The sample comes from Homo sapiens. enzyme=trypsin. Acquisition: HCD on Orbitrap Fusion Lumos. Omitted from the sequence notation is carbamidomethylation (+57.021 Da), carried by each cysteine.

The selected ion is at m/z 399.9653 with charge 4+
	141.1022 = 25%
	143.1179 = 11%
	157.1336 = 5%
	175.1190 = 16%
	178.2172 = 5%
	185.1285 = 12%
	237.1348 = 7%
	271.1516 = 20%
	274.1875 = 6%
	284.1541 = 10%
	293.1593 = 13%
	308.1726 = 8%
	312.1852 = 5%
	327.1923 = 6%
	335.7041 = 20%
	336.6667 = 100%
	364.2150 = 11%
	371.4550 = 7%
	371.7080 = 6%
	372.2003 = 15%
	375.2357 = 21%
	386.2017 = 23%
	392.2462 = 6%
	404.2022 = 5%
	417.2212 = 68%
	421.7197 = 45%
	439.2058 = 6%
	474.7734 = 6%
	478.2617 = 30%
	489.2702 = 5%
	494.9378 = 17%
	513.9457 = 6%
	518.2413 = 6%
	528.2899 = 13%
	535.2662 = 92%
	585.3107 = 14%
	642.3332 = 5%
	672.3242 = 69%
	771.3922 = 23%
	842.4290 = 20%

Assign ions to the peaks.
internal-IA-CO 157.1336; y_1 175.1190; internal-IA 185.1285; internal-VH 237.1348; b_2 271.1516; y_2 274.1875; internal-AVH 308.1726; y_5++ 336.6667; a_3 372.2003; y_3 375.2357; y_6++ 386.2017; y_7++ 421.7197; y_8++ 478.2617; y_4-NH3 518.2413; y_4 535.2662; b_4 642.3332; y_5 672.3242; y_6 771.3922; y_7 842.4290

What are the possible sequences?
RNEK[GG]IAVHCTVR - 0.99

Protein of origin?
Large ribosomal subunit protein uL5 (RPL11, P62913), residues 64 to 75.